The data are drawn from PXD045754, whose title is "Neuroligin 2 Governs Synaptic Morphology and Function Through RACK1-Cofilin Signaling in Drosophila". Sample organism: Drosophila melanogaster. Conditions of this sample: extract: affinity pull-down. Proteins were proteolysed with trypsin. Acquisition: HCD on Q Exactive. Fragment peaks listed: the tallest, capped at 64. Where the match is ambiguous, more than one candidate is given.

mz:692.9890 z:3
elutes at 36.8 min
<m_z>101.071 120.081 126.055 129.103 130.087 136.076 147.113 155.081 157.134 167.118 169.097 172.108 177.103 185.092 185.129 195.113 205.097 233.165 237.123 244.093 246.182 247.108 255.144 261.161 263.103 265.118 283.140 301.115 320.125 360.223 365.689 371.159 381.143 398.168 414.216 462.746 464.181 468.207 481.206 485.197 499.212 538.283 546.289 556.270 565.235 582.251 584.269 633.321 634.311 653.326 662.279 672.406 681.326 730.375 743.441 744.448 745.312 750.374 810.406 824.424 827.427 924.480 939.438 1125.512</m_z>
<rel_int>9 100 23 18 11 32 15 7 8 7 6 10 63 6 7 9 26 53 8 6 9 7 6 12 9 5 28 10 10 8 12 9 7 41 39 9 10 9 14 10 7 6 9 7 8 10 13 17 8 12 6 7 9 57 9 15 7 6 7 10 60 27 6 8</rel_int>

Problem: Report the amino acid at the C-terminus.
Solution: Lysine (K)

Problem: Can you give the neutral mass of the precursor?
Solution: The neutral mass is 2075.945 Da, from (m/z − 1.00728) × 3.

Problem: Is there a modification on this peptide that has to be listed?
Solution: No modification to report.

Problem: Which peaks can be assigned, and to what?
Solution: 147.11 is y1 | 246.18 is y2 | 360.22 is y3 | 546.29 is y5 | 633.32 is y6 | 730.38 is y7 | 365.69 is y7²⁺ | 827.43 is y8 | 414.22 is y8²⁺ | 924.48 is y9 | 462.75 is y9²⁺ | 205.10 is b2 | 320.13 is b3 | 129.10 is y1-H2O | 130.09 is y1-NH3 | 810.41 is y8-NH3 | 177.10 is a2 | 155.08 is int PG | 167.12 is int PP-CO | 169.10 is int AP | 185.09 is int PS | 195.11 is int PP | 237.12 is int TY-CO | 244.09 is int QD | 247.11 is int TY-H2O | 263.10 is int FD | 265.12 is int TY | 283.14 is int PGQ | 301.12 is int GQD | 371.16 is int PSGE | 398.17 is int DPGQ | 468.21 is int PPSGE | 485.20 is int PSGEN | 499.21 is int PGQDT | 582.25 is int PPSGEN | 584.27 is int PSGENV | 662.28 is int PGQDTY | 101.07 is imm. Q | 120.08 is imm. F | 136.08 is imm. Y

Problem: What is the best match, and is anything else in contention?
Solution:
- GFDPGQDTYTAPPPSGENVK, very strong

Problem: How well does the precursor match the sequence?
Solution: Taking 692.9885 as the calculated m/z, the error equals +0.7 ppm.